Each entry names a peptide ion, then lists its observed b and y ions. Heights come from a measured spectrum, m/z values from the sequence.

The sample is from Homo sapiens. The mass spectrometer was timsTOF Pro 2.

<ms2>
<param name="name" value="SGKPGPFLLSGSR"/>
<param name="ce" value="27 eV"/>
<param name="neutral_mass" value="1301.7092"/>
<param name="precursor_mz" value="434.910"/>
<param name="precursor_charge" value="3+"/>
<data>
<Peak mz="262.1510" abundance="0.39" label="y2"/>
<Peak mz="273.1557" abundance="0.33" label="b3"/>
<Peak mz="319.1725" abundance="0.58" label="y3"/>
<Peak mz="406.2045" abundance="0.58" label="y4"/>
<Peak mz="427.2299" abundance="0.36" label="b5"/>
<Peak mz="492.7793" abundance="0.44" label="b10++"/>
<Peak mz="519.2885" abundance="0.75" label="y5"/>
<Peak mz="521.2900" abundance="0.24" label="b11++"/>
<Peak mz="524.2827" abundance="0.34" label="b6"/>
<Peak mz="579.8351" abundance="0.62" label="y11++"/>
<Peak mz="632.3726" abundance="0.60" label="y6"/>
<Peak mz="671.3511" abundance="0.39" label="b7"/>
<Peak mz="779.4410" abundance="0.45" label="y7"/>
<Peak mz="784.4352" abundance="1.00" label="b8"/>
<Peak mz="933.5153" abundance="0.36" label="y9"/>
<Peak mz="1030.5680" abundance="0.26" label="y10"/>
</data>
</ms2>

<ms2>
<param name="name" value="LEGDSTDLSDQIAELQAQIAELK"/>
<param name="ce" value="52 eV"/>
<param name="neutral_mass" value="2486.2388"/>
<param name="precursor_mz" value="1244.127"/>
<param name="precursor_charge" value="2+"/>
<data>
<Peak mz="389.2395" abundance="0.35" label="y3"/>
<Peak mz="415.1823" abundance="0.59" label="b4"/>
<Peak mz="460.2766" abundance="0.99" label="y4"/>
<Peak mz="573.3607" abundance="0.83" label="y5"/>
<Peak mz="701.4192" abundance="0.83" label="y6"/>
<Peak mz="718.2890" abundance="0.95" label="b7"/>
<Peak mz="772.4564" abundance="0.63" label="y7"/>
<Peak mz="831.3730" abundance="1.00" label="b8"/>
<Peak mz="900.5149" abundance="0.40" label="y8"/>
<Peak mz="918.4051" abundance="0.78" label="b9"/>
<Peak mz="1013.5990" abundance="0.34" label="y9"/>
<Peak mz="1033.4320" abundance="0.81" label="b10"/>
<Peak mz="1142.6416" abundance="0.74" label="y10"/>
<Peak mz="1161.4906" abundance="0.42" label="b11"/>
<Peak mz="1213.6787" abundance="0.82" label="y11"/>
<Peak mz="1326.7627" abundance="0.54" label="y12"/>
<Peak mz="1656.8802" abundance="0.42" label="y15"/>
</data>
</ms2>

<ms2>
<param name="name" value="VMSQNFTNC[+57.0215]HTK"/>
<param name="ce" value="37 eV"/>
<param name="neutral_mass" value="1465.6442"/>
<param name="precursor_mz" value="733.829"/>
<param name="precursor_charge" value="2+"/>
<data>
<Peak mz="248.1605" abundance="1.00" label="y2"/>
<Peak mz="318.1482" abundance="0.60" label="b3"/>
<Peak mz="385.2194" abundance="0.84" label="y3"/>
<Peak mz="446.2068" abundance="0.57" label="b4"/>
<Peak mz="545.2501" abundance="0.36" label="y4"/>
<Peak mz="560.2497" abundance="0.57" label="b5"/>
<Peak mz="659.2930" abundance="0.53" label="y5"/>
<Peak mz="707.3181" abundance="0.37" label="b6"/>
<Peak mz="760.3406" abundance="0.76" label="y6"/>
<Peak mz="907.4091" abundance="0.97" label="y7"/>
<Peak mz="1021.4520" abundance="0.61" label="y8"/>
<Peak mz="1149.5106" abundance="0.33" label="y9"/>
<Peak mz="1219.4983" abundance="0.21" label="b10"/>
<Peak mz="1236.5426" abundance="0.36" label="y10"/>
</data>
</ms2>

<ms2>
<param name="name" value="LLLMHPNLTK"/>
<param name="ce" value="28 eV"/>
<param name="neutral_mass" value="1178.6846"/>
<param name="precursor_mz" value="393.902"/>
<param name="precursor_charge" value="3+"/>
<data>
<Peak mz="248.1605" abundance="0.28" label="y2"/>
<Peak mz="340.2595" abundance="0.12" label="b3"/>
<Peak mz="355.2032" abundance="0.41" label="y6++"/>
<Peak mz="361.2445" abundance="0.36" label="y3"/>
<Peak mz="420.7234" abundance="0.48" label="y7++"/>
<Peak mz="475.2875" abundance="0.26" label="y4"/>
<Peak mz="572.3402" abundance="1.00" label="y5"/>
<Peak mz="709.3992" abundance="0.84" label="y6"/>
<Peak mz="819.4545" abundance="0.22" label="b7"/>
<Peak mz="840.4396" abundance="0.40" label="y7"/>
<Peak mz="953.5237" abundance="0.25" label="y8"/>
</data>
</ms2>